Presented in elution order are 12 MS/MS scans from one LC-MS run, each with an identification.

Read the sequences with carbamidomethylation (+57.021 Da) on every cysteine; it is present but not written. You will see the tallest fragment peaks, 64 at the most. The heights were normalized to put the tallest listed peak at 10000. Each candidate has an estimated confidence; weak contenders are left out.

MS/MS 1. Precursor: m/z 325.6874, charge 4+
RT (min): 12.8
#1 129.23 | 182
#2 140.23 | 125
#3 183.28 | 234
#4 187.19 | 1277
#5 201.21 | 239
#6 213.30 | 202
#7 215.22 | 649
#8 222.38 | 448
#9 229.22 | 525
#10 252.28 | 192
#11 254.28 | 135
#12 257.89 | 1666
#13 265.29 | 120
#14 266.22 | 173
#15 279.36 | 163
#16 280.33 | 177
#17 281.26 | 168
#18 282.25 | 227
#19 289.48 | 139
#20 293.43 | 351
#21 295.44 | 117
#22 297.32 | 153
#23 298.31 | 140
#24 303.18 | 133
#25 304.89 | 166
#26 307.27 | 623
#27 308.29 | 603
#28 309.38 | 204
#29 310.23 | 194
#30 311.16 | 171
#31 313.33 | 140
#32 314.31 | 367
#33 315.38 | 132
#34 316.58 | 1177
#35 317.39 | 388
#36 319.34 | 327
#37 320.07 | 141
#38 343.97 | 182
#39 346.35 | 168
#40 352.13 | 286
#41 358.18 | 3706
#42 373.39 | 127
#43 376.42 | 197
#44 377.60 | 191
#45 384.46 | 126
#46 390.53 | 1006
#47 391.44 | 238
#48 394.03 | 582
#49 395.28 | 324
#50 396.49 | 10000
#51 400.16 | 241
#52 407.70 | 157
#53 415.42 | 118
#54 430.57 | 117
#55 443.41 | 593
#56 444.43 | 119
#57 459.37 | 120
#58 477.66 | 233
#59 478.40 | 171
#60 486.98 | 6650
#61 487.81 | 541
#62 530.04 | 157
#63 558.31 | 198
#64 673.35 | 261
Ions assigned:
396.49  y12+++
486.98  y10++
358.18  y11+++
257.89  y5++
229.22  b2
201.21  a2
Best hit: IDVSAKGDAPAKK (0.99)
Error: +0.8 ppm
Bonds covered: 4 of 12
Precursor neutral mass: 1298.720 Da

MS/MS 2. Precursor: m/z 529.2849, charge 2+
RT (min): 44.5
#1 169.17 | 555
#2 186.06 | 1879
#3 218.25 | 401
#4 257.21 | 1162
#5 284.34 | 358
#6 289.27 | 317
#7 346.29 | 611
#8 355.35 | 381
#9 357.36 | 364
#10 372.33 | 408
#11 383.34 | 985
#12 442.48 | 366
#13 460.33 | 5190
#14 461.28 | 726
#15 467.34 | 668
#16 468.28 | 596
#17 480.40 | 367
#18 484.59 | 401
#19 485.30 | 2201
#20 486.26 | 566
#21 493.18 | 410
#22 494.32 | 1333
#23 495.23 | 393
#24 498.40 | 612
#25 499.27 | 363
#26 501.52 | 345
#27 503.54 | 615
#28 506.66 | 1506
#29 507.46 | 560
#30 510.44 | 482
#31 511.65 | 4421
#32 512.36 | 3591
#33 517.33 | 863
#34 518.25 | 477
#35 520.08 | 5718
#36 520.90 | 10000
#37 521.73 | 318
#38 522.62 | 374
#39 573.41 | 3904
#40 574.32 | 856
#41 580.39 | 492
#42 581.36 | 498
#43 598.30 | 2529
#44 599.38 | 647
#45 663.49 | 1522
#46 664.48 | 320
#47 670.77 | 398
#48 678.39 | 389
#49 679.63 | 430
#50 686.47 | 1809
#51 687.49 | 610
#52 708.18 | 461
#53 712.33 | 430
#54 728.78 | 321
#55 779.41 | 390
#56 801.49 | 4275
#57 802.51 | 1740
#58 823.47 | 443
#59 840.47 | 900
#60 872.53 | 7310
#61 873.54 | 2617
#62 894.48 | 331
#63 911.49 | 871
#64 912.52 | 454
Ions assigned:
872.53  y8
520.08  parent-H2O++
460.33  y4
801.49  y7
573.41  y5
873.54  y8 isotope
598.30  b6
485.30  b5
186.06  b2
686.47  y6
802.51  y7 isotope
257.21  b3
840.47  b8
911.49  b9
574.32  y5 isotope
461.28  y4 isotope
467.34  b5-H2O
599.38  b6 isotope
346.29  y3
687.49  y6 isotope
486.26  b5 isotope
169.17  b2-NH3
581.36  b6-NH3
580.39  b6-H2O
912.52  b9 isotope
823.47  b8-NH3
712.33  b7
372.33  b4
218.25  y2
894.48  b9-NH3
Best hit: GQADLLNQAK (0.99)
Error: -1.1 ppm
Bonds covered: 8 of 9
Precursor neutral mass: 1056.555 Da

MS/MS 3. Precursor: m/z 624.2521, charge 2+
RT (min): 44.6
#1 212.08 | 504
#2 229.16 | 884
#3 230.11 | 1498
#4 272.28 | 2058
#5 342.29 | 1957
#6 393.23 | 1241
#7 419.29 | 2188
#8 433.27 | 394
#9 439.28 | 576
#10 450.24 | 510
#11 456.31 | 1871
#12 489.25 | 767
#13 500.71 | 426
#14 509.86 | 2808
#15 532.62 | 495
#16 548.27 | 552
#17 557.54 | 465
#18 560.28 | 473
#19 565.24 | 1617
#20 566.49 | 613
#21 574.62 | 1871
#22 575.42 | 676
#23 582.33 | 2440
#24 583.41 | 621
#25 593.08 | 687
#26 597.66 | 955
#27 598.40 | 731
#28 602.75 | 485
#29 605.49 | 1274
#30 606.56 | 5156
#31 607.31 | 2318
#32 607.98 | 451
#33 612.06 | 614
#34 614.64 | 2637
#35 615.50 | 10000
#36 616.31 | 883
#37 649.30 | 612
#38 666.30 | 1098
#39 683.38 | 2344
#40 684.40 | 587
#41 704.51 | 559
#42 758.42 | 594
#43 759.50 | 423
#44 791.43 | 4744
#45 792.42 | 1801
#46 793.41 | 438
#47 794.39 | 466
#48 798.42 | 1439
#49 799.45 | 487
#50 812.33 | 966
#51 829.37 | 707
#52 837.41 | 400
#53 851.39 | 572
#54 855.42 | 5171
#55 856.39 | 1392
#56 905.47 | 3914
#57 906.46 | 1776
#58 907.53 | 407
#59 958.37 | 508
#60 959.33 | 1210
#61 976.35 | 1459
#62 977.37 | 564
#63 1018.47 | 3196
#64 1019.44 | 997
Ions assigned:
615.50  parent-H2O++
855.42  y7
1018.47  y8
509.86  y8++
582.33  y4
683.38  y5
419.29  y3
272.28  y2
342.29  y5++
565.24  b5
230.11  b2
976.35  b8
798.42  y6
856.39  y7 isotope
393.23  b3
959.33  b8-NH3
666.30  b6
1019.44  y8 isotope
812.33  b7-NH3
829.37  b7
583.41  y4 isotope
649.30  b6-NH3
684.40  y5 isotope
977.37  b8 isotope
548.27  b5-NH3
450.24  b4
958.37  b8-H2O
212.08  b2-H2O
799.45  y6 isotope
837.41  y7-H2O
433.27  b4-NH3
Best hit: DNYGDTYM(+15.99)PR (0.99)
Error: -2.2 ppm
Bonds covered: 7 of 9
Precursor neutral mass: 1246.490 Da

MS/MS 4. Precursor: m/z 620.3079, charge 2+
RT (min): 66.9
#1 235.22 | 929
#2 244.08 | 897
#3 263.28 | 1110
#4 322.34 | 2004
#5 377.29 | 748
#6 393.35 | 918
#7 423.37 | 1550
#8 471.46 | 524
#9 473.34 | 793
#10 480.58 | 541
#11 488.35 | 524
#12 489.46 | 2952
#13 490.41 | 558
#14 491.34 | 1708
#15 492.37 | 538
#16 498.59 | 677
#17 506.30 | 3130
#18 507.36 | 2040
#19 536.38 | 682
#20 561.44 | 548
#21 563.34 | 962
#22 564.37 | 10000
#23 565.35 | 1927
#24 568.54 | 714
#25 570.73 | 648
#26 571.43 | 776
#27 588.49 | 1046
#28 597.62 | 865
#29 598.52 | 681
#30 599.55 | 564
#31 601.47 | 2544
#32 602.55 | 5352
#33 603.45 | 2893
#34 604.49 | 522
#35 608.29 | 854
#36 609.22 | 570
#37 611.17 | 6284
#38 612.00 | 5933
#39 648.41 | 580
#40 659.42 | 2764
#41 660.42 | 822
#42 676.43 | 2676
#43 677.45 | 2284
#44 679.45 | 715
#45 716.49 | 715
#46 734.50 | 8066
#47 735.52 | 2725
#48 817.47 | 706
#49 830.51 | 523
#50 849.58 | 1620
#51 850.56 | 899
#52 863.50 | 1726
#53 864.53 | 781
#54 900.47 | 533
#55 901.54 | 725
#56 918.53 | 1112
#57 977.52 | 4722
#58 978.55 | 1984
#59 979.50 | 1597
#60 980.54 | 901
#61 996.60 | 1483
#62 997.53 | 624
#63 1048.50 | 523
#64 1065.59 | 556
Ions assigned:
564.37  y5
734.50  y7
611.17  parent-H2O++
977.52  y9
506.30  b4
659.42  b6-NH3
735.52  y7 isotope
676.43  b6
677.45  y6
507.36  y4
322.34  y2
978.55  y9 isotope
565.35  y5 isotope
863.50  y8
918.53  b9
263.28  b2
563.34  b5
235.22  a2
393.35  y3
864.53  y8 isotope
377.29  b3
901.54  b9-NH3
648.41  a6
1065.59  b10
900.47  b9-H2O
488.35  b4-H2O
1048.50  b10-NH3
830.51  b8-NH3
Best hit: VYNEGIGNAFR (0.99)
Error: -2.5 ppm
Bonds covered: 9 of 10
Precursor neutral mass: 1238.601 Da

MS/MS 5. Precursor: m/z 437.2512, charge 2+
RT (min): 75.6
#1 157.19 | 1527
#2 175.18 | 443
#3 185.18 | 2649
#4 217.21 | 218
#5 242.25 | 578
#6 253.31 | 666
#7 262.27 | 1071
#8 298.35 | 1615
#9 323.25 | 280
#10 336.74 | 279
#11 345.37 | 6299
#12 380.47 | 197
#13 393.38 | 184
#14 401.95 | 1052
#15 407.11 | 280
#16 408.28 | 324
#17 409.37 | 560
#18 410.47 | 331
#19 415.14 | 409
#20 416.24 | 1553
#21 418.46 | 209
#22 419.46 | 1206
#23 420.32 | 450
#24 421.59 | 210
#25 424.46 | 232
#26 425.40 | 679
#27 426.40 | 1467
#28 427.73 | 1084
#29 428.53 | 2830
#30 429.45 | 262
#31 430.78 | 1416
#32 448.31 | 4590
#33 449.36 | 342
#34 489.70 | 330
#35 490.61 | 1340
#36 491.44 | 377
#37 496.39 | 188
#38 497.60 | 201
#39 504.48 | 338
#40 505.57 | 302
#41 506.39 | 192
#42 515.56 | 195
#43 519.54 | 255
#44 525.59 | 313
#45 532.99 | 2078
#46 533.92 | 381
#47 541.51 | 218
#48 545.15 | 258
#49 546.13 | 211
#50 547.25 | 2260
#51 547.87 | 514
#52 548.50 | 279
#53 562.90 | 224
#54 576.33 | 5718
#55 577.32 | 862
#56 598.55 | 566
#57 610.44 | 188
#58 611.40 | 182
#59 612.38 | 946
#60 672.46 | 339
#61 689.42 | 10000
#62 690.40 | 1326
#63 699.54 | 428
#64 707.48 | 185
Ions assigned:
689.42  y5
345.37  y5++
576.33  y4
448.31  y3
428.53  parent-H2O++
185.18  b2
298.35  b3
157.19  a2 or y1-H2O
426.40  b4
690.40  y5 isotope
262.27  y2
401.95  y6++
612.38  b5
577.32  y4 isotope
409.37  b4-NH3
175.18  y1
699.54  b6
449.36  y3 isotope
672.46  y5-NH3
408.28  b4-H2O
Best hit: ALLQWSR (0.99)
Error: +1.2 ppm
Bonds covered: 6 of 6
Precursor neutral mass: 872.488 Da

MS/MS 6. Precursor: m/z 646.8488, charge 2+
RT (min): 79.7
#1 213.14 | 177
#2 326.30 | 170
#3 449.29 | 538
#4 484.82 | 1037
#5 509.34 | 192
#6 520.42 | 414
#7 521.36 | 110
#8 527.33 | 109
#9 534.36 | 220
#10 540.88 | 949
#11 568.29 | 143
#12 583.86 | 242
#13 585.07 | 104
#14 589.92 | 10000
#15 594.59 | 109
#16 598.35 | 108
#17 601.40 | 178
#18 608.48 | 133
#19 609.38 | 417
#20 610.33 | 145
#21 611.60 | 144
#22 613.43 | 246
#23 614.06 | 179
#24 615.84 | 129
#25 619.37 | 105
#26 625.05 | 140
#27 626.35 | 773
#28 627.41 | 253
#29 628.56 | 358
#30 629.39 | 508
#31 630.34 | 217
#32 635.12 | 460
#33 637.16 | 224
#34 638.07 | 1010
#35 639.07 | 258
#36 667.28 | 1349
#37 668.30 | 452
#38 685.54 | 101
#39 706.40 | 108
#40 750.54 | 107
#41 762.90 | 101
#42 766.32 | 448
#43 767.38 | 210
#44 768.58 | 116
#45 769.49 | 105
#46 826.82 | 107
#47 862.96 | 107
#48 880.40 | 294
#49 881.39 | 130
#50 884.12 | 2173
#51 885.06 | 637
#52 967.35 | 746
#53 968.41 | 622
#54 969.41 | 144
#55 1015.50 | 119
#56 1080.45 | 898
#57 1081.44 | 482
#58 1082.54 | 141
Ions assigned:
667.28  y5
638.07  parent-H2O++
540.88  y9++
1080.45  y9
626.35  b6
967.35  y8
1081.44  y9 isotope
668.30  y5 isotope
766.32  y6
609.38  b6-NH3
880.40  y7
627.41  b6 isotope
767.38  y6 isotope
610.33  b6-NH3 isotope
881.39  y7 isotope
Best hit: VIISNVPYEMK (0.99)
Error: -1.2 ppm
Bonds covered: 5 of 10
Precursor neutral mass: 1291.683 Da

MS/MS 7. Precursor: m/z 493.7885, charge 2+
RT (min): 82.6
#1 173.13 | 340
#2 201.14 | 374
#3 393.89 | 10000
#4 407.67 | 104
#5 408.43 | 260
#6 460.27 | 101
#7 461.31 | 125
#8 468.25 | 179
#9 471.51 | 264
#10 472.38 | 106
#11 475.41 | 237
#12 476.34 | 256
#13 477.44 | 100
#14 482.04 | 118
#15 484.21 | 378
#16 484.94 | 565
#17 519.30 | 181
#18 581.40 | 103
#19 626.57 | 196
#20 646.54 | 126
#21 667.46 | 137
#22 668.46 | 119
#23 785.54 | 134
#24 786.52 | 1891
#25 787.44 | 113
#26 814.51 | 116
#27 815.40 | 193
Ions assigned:
393.89  y7++
786.52  y7
484.94  parent-H2O++
201.14  b2
173.13  a2
468.25  b5
787.44  y7 isotope
581.40  b6
Best hit: SLPGLIQMK (0.90)
Error: -0.6 ppm
Bonds covered: 3 of 8
Precursor neutral mass: 985.562 Da

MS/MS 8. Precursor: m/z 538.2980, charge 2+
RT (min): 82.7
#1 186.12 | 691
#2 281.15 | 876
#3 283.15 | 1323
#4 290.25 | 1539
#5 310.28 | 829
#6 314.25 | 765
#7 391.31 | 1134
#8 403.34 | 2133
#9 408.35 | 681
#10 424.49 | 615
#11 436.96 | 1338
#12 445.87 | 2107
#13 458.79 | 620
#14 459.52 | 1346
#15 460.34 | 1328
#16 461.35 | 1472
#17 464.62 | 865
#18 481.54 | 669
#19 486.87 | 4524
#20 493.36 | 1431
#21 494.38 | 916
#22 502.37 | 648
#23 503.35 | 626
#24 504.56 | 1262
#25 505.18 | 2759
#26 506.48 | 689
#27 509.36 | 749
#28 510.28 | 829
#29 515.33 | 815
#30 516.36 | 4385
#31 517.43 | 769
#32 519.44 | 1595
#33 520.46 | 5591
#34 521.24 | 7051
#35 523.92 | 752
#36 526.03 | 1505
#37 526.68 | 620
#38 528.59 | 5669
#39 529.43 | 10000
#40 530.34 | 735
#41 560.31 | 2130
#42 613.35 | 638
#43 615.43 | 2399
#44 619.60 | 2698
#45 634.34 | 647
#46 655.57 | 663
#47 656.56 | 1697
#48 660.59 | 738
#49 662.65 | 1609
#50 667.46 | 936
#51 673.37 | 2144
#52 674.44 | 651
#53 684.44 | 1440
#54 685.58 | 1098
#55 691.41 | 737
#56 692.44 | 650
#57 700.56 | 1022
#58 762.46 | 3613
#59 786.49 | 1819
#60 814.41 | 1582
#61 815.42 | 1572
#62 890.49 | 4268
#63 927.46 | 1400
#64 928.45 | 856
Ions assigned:
529.43  parent-H2O++
516.36  y4
890.49  y7
762.46  y6
615.43  y5
673.37  b6
403.34  y3
560.31  b5
445.87  y7++
786.49  b7
290.25  y2
461.35  b4
517.43  y4 isotope
314.25  b3
186.12  b2
674.44  b6 isotope
Best hit: GQQFVLLDR (0.99)
Error: -0.7 ppm
Bonds covered: 6 of 8
Precursor neutral mass: 1074.581 Da

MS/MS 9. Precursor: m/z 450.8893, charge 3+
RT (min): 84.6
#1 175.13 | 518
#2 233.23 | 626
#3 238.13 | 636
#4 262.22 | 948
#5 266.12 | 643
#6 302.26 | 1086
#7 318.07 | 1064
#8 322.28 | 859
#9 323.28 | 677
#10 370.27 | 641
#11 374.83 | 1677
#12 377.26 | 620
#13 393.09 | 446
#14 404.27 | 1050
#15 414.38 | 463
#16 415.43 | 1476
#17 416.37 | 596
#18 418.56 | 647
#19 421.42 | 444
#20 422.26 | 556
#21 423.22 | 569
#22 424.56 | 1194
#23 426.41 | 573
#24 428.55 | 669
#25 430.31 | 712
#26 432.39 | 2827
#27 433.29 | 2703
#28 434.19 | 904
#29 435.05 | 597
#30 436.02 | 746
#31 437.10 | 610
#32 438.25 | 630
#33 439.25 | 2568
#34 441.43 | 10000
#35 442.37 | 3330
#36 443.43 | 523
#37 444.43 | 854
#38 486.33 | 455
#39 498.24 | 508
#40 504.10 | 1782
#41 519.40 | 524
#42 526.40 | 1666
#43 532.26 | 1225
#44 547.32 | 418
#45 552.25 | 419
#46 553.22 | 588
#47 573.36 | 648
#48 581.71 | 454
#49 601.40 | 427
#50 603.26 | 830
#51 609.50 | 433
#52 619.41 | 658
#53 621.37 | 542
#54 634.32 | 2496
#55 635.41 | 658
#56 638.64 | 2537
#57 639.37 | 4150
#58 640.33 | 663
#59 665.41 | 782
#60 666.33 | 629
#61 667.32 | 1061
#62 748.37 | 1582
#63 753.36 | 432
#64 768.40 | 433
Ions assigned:
634.32  y5
504.10  b5
374.83  y6++
748.37  y6
415.43  y7-H2O++
424.56  y7++
302.26  b6++
603.26  b6
635.41  y5 isotope
377.26  y3
Best hit: TSSDIVNWATEK (0.90)
Error: -0.2 ppm
Bonds covered: 4 of 11
Precursor neutral mass: 1349.646 Da

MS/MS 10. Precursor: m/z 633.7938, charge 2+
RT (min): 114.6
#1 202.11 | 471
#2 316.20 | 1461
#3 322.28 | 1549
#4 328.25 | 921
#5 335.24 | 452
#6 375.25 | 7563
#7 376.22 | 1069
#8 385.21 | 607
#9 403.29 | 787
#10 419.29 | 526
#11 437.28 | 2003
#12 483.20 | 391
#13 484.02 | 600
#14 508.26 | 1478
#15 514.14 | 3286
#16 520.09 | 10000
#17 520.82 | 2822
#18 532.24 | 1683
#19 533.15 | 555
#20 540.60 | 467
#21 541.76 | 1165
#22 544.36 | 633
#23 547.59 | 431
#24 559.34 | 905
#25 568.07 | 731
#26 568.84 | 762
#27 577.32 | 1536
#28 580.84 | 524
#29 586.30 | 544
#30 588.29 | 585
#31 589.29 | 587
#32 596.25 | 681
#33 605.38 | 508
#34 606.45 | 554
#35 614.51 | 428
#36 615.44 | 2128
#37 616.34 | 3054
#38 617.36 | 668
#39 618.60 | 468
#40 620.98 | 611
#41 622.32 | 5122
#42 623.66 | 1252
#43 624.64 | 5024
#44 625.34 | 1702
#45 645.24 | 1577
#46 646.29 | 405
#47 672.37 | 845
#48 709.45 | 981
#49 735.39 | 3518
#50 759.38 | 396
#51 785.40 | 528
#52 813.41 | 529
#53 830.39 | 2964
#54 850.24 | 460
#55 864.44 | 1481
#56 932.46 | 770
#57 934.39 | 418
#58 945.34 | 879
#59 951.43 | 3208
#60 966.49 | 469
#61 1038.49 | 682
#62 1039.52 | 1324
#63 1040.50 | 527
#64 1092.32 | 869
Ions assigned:
375.25  a4
622.32  y5
624.64  parent-H2O++
735.39  y6
514.14  b5-H2O
951.43  y8
830.39  b8
437.28  y3
532.24  b5
645.24  b6
322.28  y2
577.32  y10++
864.44  y7
508.26  y4
316.20  b3
541.76  y9++
945.34  b9
403.29  b4
385.21  b4-H2O
533.15  b5 isotope
813.41  b8-NH3
419.29  y3-H2O
605.38  y5-NH3
934.39  y8-NH3
646.29  b6 isotope
759.38  b7
Best hit: (+42.01)-AAMSELNADFR (0.99)
Error: +1.6 ppm
Bonds covered: 9 of 10
Precursor neutral mass: 1265.573 Da

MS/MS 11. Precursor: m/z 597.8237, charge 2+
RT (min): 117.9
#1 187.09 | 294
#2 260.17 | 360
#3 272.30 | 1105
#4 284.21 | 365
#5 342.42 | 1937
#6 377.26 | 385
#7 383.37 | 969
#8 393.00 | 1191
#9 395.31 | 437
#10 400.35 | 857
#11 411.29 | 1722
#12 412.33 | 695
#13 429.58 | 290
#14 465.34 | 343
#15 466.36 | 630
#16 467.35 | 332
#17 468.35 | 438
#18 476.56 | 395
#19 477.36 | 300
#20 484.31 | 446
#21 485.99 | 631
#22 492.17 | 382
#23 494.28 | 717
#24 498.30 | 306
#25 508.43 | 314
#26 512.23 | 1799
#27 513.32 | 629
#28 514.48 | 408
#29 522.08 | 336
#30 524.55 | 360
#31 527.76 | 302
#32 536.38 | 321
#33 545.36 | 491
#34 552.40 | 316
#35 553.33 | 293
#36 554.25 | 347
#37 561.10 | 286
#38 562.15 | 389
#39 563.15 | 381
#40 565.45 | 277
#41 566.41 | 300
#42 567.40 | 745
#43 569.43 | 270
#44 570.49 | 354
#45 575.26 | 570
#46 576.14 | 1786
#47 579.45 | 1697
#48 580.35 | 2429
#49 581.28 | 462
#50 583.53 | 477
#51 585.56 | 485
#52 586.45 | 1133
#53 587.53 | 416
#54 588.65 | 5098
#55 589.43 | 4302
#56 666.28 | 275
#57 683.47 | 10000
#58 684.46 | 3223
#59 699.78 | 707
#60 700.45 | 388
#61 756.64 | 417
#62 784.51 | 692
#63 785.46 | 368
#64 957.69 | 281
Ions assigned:
683.47  y5
588.65  parent-H2O++
684.46  y5 isotope
342.42  y5++
512.23  b4
411.29  b3
393.00  y6++
586.45  y4
272.30  y2
383.37  a3 or y3-NH3
400.35  y3
494.28  b4-H2O
784.51  y6
513.32  b4 isotope
484.31  a4
587.53  y4 isotope
785.46  y6 isotope
569.43  y4-NH3
Best hit: (-17.03)-QLWTPWKPR (0.98)
Error: -1.4 ppm
Bonds covered: 5 of 8
Precursor neutral mass: 1193.633 Da

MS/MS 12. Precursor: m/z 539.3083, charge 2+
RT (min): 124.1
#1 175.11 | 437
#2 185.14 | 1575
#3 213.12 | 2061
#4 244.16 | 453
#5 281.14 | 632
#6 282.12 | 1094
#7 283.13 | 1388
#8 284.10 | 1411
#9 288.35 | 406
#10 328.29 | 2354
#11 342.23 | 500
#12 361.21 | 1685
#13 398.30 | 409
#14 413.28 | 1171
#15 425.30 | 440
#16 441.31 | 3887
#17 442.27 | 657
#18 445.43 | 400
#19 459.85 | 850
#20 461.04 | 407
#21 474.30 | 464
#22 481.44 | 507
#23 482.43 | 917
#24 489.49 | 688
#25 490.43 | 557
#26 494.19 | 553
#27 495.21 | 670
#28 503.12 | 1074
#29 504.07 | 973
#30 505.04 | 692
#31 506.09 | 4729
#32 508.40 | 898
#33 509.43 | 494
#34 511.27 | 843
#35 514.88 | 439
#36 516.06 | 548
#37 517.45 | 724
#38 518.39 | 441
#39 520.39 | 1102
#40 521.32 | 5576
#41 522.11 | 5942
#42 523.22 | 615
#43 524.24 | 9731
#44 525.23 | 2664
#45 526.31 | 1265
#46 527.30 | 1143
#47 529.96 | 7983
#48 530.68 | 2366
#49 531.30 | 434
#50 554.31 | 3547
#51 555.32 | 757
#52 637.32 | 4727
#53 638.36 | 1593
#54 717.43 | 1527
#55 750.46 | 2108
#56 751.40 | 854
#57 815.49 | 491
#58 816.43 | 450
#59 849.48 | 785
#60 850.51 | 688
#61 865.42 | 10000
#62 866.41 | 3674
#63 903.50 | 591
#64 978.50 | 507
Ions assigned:
865.42  y6
524.24  y3
529.96  parent-H2O++
637.32  y4
441.31  b4
866.41  y6 isotope
554.31  b5
525.23  y3 isotope
328.29  b3
750.46  y5
213.12  b2
361.21  y2
638.36  y4 isotope
185.14  a2
717.43  b6
413.28  a4
751.40  y5 isotope
555.32  b5 isotope
442.27  b4 isotope
903.50  b7
978.50  y7
175.11  y1
Best hit: VLDLIYWR (0.99)
Error: +0.2 ppm
Bonds covered: 7 of 7
Precursor neutral mass: 1076.602 Da

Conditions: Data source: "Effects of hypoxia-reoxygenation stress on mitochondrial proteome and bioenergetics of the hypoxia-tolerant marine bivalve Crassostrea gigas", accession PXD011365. The analysed material came from Magallana gigas. Sample conditions: material: gill mitochondria; extract: phosphoprotein-enriched mitochondrial proteins. Proteins were digested with trypsin. Fragmentation: CID. The fragment scans are low resolution (about ±0.5 m/z).